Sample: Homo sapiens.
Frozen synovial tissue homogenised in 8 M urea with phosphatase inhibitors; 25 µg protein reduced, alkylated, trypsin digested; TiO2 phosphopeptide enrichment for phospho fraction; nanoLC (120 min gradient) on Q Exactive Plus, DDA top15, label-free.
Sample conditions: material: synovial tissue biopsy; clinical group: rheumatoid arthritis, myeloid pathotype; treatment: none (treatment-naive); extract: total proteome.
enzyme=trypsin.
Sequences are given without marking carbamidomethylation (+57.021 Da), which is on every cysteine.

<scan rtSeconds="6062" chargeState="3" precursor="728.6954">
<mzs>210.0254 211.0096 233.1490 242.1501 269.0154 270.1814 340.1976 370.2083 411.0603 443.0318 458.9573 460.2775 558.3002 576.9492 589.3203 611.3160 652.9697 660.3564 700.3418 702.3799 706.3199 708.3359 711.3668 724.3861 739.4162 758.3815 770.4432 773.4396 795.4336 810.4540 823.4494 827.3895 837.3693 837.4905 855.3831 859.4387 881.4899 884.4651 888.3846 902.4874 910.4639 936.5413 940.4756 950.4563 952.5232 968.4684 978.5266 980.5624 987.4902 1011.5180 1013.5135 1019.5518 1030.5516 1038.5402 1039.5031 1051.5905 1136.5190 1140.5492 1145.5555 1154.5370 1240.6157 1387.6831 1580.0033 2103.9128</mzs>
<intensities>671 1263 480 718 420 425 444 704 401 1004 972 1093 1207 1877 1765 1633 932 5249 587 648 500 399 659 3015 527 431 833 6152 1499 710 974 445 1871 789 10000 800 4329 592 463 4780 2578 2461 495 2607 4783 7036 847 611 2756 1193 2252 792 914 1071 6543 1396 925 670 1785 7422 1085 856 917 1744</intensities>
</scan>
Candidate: EDVRPEEIADQELAEALQ[Deamidated]K (prob. 95%)
Molecular formula: C92H150N24O37
Monoisotopic mass: 2183.0594 Da
Error: +2.3 ppm
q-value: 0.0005
From protein: Protein DDI1 homolog 2 (DDI2, Q5TDH0)
Position in protein: 371-389
Taxon: Homo sapiens
What each peak is: 855.3831: b7 | 1154.5370: b10 | 968.4684: b8 | 1039.5031: b9 | 773.4396: y7 | 660.3564: y6 | 902.4874: y8 | 950.4563: b8-H2O | 1013.5135: y9-NH3 | 837.3693: b7-H2O | 1145.5555: y10 | 589.3203: y5 | 460.2775: y4 | 1136.5190: b10-H2O | 1030.5516: y9 | 884.4651: y8-H2O | 706.3199: b12++ | 940.4756: a8 | 827.3895: a7 | 708.3359: b6-H2O